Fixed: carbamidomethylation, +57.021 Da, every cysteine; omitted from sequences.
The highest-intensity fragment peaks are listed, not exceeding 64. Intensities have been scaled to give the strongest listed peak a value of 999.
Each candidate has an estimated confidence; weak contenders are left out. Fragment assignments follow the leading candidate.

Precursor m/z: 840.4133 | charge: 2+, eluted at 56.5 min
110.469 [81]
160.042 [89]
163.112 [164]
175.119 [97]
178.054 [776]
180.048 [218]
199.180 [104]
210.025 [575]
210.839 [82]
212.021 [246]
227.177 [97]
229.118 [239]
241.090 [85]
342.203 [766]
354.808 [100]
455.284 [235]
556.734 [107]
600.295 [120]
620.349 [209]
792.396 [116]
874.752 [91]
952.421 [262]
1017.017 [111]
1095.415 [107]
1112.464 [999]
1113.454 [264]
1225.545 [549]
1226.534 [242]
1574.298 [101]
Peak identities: 175.12 = y1 +R, 620.35 = y5, 792.40 = y7 +GD, 952.42 = y8 +C, 1112.46 = y9 +C, 556.73 = y9++, 1225.55 = y10 +I, 229.12 = b2 +ID, 342.20 = b3 +L, 455.28 = b4 +L, 1095.42 = y9-NH3, 199.18 = int LL-CO, 227.18 = int LL
Matches:
- IDLLICCGDFQAVR: 99%
Modifications: only the fixed ones
Formula: C72H118N20O22S2
Calculated monoisotopic mass: 1678.8171 Da
Matched intensity: 54%
Backbone bonds with an ion: 8 of 13
Neutral mass: 1678.812 Da
Residues whose order the peaks leave open: I1-D2, G8-D9, F10-V13

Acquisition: The peptides result from digestion with trypsin. Tandem mass spectra were obtained on Q Exactive by means of HCD fragmentation.